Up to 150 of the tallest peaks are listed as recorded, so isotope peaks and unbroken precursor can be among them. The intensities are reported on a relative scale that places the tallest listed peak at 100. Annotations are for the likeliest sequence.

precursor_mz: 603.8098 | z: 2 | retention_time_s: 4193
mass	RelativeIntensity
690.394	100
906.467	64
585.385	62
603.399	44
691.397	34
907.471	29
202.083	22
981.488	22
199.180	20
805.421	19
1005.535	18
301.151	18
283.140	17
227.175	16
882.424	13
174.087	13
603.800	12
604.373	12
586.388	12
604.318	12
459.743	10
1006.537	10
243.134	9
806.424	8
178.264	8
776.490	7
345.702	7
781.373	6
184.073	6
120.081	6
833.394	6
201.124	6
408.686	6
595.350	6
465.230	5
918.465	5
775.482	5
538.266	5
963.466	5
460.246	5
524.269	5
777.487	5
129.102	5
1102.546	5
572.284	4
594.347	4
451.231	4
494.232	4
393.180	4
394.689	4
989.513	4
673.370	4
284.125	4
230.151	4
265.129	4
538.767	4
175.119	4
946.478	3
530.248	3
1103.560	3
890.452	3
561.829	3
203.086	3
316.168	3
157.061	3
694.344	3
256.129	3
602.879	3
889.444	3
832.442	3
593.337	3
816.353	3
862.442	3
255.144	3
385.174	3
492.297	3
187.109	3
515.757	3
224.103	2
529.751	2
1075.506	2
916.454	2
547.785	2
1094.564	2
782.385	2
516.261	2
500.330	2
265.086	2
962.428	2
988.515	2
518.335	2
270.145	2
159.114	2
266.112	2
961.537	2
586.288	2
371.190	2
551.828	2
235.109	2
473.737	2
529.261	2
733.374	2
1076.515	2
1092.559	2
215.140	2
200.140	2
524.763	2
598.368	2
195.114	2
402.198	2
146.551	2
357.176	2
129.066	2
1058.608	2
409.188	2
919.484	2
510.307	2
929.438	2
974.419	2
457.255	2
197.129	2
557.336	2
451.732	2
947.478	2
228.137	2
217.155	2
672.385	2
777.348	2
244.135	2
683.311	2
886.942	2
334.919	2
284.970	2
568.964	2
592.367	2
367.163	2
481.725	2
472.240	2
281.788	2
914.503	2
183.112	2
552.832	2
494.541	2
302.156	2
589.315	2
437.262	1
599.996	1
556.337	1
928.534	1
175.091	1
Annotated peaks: 120.081 is immonium F | 159.114 is int SV-CO | 174.087 is a2 | 175.091 is a2 isotope | 175.119 is y1 | 183.112 is int VT-H2O | 184.073 is b2-H2O | 187.109 is int SV | 201.124 is int VT | 202.083 is b2 | 203.086 is b2 isotope | 256.129 is int PTG | 283.140 is b3-H2O | 284.125 is b3-NH3 | 301.151 is b3 | 302.156 is b3 isotope | 345.702 is y6++ | 385.174 is b4-NH3 | 402.198 is b4 | 492.297 is y4 | 593.337 is y5 | 672.385 is y6-H2O | 673.370 is y6-NH3 | 690.394 is y6 | 691.397 is y6 isotope | 805.421 is y7 | 806.424 is y7 isotope | 889.444 is y8-NH3 | 890.452 is y8-NH3 isotope | 906.467 is y8 | 907.471 is y8 isotope | 988.515 is y9-NH3 | 1005.535 is y9 | 1006.537 is y9 isotope | 1092.559 is y10
Leading candidate: NSVTDPTGFLR - 0.99
Calculated monoisotopic mass: 1205.6041 Da; Precursor mass error: +0.8 ppm; Cleavages seen: 8 of 10; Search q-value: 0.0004; Species: Homo sapiens; Neutral mass: 1205.605 Da; Order not fixed by the main ion series: G8-L10

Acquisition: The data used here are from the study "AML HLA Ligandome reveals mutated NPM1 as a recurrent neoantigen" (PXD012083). Sample: Homo sapiens. Experimental condition: clinical group: acute myeloid leukemia; extract: HLA-bound peptides (immunoprecipitation). Digestion enzyme: none used. Ions fragmented via HCD.